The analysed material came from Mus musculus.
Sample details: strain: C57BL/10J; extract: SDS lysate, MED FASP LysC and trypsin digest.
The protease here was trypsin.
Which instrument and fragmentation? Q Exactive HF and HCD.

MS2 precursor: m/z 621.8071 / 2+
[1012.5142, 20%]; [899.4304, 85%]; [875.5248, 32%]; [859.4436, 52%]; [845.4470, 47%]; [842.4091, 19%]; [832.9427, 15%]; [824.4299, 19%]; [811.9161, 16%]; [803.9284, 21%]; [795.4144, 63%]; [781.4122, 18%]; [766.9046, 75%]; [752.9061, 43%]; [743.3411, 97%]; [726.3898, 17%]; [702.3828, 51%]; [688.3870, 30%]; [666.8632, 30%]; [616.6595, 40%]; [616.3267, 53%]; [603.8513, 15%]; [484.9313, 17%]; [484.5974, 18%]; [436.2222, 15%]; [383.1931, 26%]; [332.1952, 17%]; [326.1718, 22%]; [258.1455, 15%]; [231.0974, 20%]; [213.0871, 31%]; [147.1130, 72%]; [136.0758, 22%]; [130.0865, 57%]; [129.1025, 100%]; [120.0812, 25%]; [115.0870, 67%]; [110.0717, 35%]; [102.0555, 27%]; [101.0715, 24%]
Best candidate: ETIGVGSYSVCK (99%)
Calculated mass: 1241.5962 Da | Error: +2.8 ppm | Intensity explained: 42% | Backbone bonds with an ion: 6 of 11 | Taxon: Mus musculus | Precursor neutral mass: 1241.600 Da
Assignments: a(1) = 102.0555, y(1)-H2O = 129.1025, y(1)-NH3 = 130.0865, imm Y = 136.0758, y(1) = 147.1130, b(2)-H2O = 213.0871, b(2) = 231.0974, b(3)-H2O = 326.1718, b(4)-H2O = 383.1931, y(4) = 436.2222, y(7) = 743.3411, y(8) = 842.4091, y(9) = 899.4304, y(10) = 1012.5142